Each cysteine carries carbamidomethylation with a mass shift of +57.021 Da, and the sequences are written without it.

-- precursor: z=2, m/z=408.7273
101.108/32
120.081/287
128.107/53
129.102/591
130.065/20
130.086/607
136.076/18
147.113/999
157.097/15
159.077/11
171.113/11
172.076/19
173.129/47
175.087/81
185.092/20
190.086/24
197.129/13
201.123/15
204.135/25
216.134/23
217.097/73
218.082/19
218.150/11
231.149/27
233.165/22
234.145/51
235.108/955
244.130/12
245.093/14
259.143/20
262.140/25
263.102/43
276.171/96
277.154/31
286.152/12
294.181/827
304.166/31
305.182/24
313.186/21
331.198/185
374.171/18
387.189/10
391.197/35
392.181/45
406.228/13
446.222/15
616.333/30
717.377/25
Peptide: VTGLDPSK [99%]
Calculated mass: 815.4389 Da
Bond coverage: 6 of 7
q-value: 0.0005
Organism: Drosophila melanogaster
Neutral mass: 815.440 Da
Residues the ladder does not order: G3-L4
Identified fragments:
101.108/32 <immonium K>
120.081/287 <unassigned>
128.107/53 <unassigned>
129.102/591 <y1-H2O>
130.065/20 <unassigned>
130.086/607 <y1-NH3>
136.076/18 <unassigned>
147.113/999 <y1>
157.097/15 <unassigned>
159.077/11 <unassigned>
171.113/11 <unassigned>
172.076/19 <unassigned>
173.129/47 <a2>
175.087/81 <unassigned>
185.092/20 <unassigned>
190.086/24 <unassigned>
197.129/13 <unassigned>
201.123/15 <b2>
204.135/25 <unassigned>
216.134/23 <y2-H2O>
217.097/73 <unassigned>
218.082/19 <unassigned>
218.150/11 <unassigned>
231.149/27 <unassigned>
233.165/22 <unassigned>
234.145/51 <y2>
235.108/955 <unassigned>
244.130/12 <unassigned>
245.093/14 <unassigned>
259.143/20 <unassigned>
262.140/25 <unassigned>
263.102/43 <unassigned>
276.171/96 <unassigned>
277.154/31 <unassigned>
286.152/12 <unassigned>
294.181/827 <unassigned>
304.166/31 <unassigned>
305.182/24 <unassigned>
313.186/21 <y3-H2O>
331.198/185 <y3>
374.171/18 <unassigned>
387.189/10 <int TGLD>
391.197/35 <unassigned>
392.181/45 <unassigned>
406.228/13 <unassigned>
446.222/15 <y4>
616.333/30 <y6>
717.377/25 <y7>

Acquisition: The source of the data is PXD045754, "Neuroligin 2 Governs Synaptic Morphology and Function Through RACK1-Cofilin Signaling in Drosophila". Biological source: Drosophila melanogaster. Sample conditions: extract: affinity pull-down. Enzymatic digestion was performed using trypsin. MS/MS on Q Exactive, fragmentation by HCD.